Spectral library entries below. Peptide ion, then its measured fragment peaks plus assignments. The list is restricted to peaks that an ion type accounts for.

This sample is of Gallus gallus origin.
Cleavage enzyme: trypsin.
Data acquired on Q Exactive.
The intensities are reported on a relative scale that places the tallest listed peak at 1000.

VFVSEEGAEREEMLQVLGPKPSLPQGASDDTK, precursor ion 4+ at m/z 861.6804
101.070: 51 <imm. Q>;
120.081: 373 <imm. F>;
129.100: 140 <y1-H2O>;
147.111: 65 <y1>;
155.080: 36 <internal-GP>;
219.149: 520 <a2>;
247.145: 405 <b2>;
363.187: 40 <y3>;
459.711: 72 <y9^2>;
565.247: 47 <y5>;
681.810: 29 <b12^2>;
720.871: 54 <y14^2>;
749.379: 103 <y15^2>;
805.925: 96 <y16^2>;
855.448: 46 <y17^2>;
918.419: 198 <y9>;
961.479: 143 <y27^3>;
1004.488: 153 <y28^3>;
1033.492: 737 <y29^3>;
1066.514: 1000 <y30^3>;
1115.550: 245 <y31^3>;
1215.590: 165 <y12>;
1248.642: 129 <y23^2>;
1440.704: 39 <y14>;
1497.743: 48 <y15>
Probability correct: 99%

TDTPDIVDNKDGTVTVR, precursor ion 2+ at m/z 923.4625
175.119: 181 <y1>;
189.087: 56 <a2>;
201.124: 26 <internal-TV>;
217.082: 292 <b2>;
296.125: 27 <internal-DTP-H2O>;
300.118: 33 <b3-H2O>;
314.134: 101 <internal-DTP>;
318.130: 158 <b3>;
326.171: 220 <internal-PDI>;
328.188: 68 <internal-DIV>;
375.235: 82 <y3>;
427.222: 61 <internal-TPDI>;
540.266: 96 <internal-PDIVD>;
602.319: 60 <y11^2>;
625.284: 67 <b6-H2O>;
632.373: 353 <y6>;
658.863: 220 <y12^2>;
716.373: 80 <y13^2>;
747.399: 208 <y7>;
755.893: 54 <y14-H2O^2>;
756.395: 104 <y14-NH3^2>;
764.902: 1000 <y14^2>;
806.421: 158 <y15-H2O^2>;
815.424: 419 <y15^2>;
875.496: 116 <y8>;
914.458: 208 <prec-H2O^2>;
989.540: 325 <y9>;
1087.547: 82 <y10-NH3>;
1104.564: 595 <y10>;
1203.635: 527 <y11>;
1316.717: 132 <y12>;
1431.741: 85 <y13>;
1528.805: 205 <y14>
Probability correct: 99%

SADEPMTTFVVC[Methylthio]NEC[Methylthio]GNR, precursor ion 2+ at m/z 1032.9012
104.053: 52 <imm. M>;
131.082: 153 <a2>;
159.078: 320 <b2>;
175.119: 223 <y1>;
201.107: 343 <internal-PM-CO>;
229.101: 284 <internal-PM>;
274.103: 513 <b3>;
312.140: 189 <internal-PMT-H2O>;
316.113: 48 <internal-ADE>;
330.149: 239 <internal-PMT>;
342.129: 173 <internal-DEP>;
346.183: 80 <y3>;
403.145: 109 <b4>;
431.196: 69 <internal-PMTT>;
495.181: 189 <y4>;
500.197: 83 <b5>;
578.265: 119 <internal-PMTTF>;
624.220: 83 <y5>;
631.237: 55 <b6>;
677.335: 76 <internal-PMTTFV>;
738.262: 199 <y6>;
887.265: 731 <y7>;
986.330: 1000 <y8>;
1085.400: 735 <y9>;
1232.465: 786 <y10>;
1333.515: 755 <y11>;
1434.565: 724 <y12>;
1565.601: 281 <y13>;
1662.653: 803 <y14>
Probability correct: 99%